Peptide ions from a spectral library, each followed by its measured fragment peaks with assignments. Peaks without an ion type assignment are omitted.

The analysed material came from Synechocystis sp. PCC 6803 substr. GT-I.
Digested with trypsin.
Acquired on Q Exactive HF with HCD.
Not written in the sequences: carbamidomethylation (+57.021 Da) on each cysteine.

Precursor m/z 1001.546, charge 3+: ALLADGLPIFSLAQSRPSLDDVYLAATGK
211.144	32	internal LP
268.166	48	internal GLP
298.213	144	b3
300.155	64	internal LAD
305.182	96	y3
357.177	70	internal LADG
376.219	72	y4
447.257	78	y5
484.276	29	b5
513.304	42	a6
523.287	40	b6-H2O
541.299	148	b6
560.340	42	y6
626.388	72	a7
654.382	65	b7
822.473	31	y8
937.499	38	y9
987.520	30	y19-H2O++
996.519	63	y19++
1070.059	60	y20++
1070.560	106	y20++ iso1
1166.119	53	y22-H2O++
1175.127	999	y22++
1231.666	39	y23++
1260.181	139	y24++
1317.695	137	y25++
1353.211	139	y26++
1409.751	33	y27++
1974.035	34	y19-H2O
Estimated confidence: 0.99

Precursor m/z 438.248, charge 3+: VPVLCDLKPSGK
129.102	835	y1-H2O
130.086	159	y1-NH3
147.113	64	y1
169.134	849	a2
185.165	237	internal VL-CO
194.613	81	y4++
197.129	642	b2
204.134	116	y2
213.160	58	internal VL
242.187	39	internal LK
274.122	46	internal LC
276.065	42	internal CD
291.167	51	y3
310.212	145	internal PVL
315.203	259	y6++
388.220	765	y4
389.150	196	internal LCD
405.225	999	y11+++
452.732	232	y8++
488.218	47	internal VLCD
509.273	651	y9++
516.314	66	y5
558.808	308	y10++
585.270	161	internal PVLCD
607.333	360	y11++
629.395	60	y6
698.353	47	internal PVLCDL
744.424	163	y7
904.450	392	y8
1017.540	314	y9
Estimated confidence: 0.99